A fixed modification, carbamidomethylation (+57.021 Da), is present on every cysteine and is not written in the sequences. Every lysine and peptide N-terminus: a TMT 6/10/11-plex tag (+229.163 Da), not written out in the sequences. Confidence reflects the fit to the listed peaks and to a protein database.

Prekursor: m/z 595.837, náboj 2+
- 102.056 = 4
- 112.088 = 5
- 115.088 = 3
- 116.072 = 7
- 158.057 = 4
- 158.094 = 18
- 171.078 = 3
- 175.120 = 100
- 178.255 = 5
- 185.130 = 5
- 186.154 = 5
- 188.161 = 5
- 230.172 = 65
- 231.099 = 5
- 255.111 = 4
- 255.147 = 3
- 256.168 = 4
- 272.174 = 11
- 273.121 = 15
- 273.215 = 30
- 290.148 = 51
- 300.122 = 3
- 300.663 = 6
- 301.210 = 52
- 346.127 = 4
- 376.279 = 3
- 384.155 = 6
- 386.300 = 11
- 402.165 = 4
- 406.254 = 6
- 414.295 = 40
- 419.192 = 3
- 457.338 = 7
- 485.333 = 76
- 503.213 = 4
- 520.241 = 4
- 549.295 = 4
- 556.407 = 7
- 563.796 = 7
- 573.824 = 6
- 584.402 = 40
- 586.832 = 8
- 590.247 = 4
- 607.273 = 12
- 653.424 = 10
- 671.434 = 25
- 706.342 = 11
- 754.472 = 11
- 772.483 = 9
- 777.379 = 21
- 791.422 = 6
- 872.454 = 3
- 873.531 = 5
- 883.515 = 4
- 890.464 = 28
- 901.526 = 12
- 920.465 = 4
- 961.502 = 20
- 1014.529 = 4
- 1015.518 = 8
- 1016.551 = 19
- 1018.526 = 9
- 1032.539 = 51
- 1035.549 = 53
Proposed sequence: ALAVSTEDR
Conf.: very strong, 99%
Alternatives: n/a
Elemental formula: C47[13C]4H88N13[15N]O18
Intensity explained: 74%
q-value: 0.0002
Source protein: Tricarboxylic transport membrane protein (Dhaf_1971, B8FR96)
Residues: 237-245
Observed mass: 1189.659 Da
Stretches of unproven order: none
Peak assignments:
175.120 → y1
485.333 → b3
230.172 → cleaved tag
301.210 → b1
290.148 → y2
584.402 → b4
414.295 → b2
273.215 → a1
890.464 → y8
671.434 → b5
777.379 → y7
1016.551 → b8
158.094 → y1-NH3
273.121 → y2-NH3
901.526 → b7
607.273 → y5
706.342 → y6
754.472 → b6-H2O
386.300 → a2
653.424 → b5-H2O
772.483 → b6
586.832 → precursor-H2O(2+)
457.338 → a3
556.407 → a4
112.088 → imm. R-NH3
185.130 → internal-LA
873.531 → a7
231.099 → internal-TE
102.056 → imm. E
402.165 → y3-NH3
520.241 → y4
883.515 → b7-H2O
346.127 → internal-TED
590.247 → y5-NH3
503.213 → y4-NH3
419.192 → y3
872.454 → y8-H2O

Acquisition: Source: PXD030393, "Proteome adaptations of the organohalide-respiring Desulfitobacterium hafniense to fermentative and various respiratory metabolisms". Biological source: Desulfitobacterium hafniense DCB-2. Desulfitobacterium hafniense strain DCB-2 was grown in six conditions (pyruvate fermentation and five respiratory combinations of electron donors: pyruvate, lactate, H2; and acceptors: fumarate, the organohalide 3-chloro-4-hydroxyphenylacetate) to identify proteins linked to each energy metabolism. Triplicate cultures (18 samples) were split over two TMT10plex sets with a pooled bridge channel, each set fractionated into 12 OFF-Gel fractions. The sample: strain: DCB-2; material: cells; extract: OFF-Gel peptide fraction; fraction: 02. Peptides were generated by digestion with trypsin. Fragmentation was carried out by HCD, with Orbitrap Fusion Lumos as the instrument.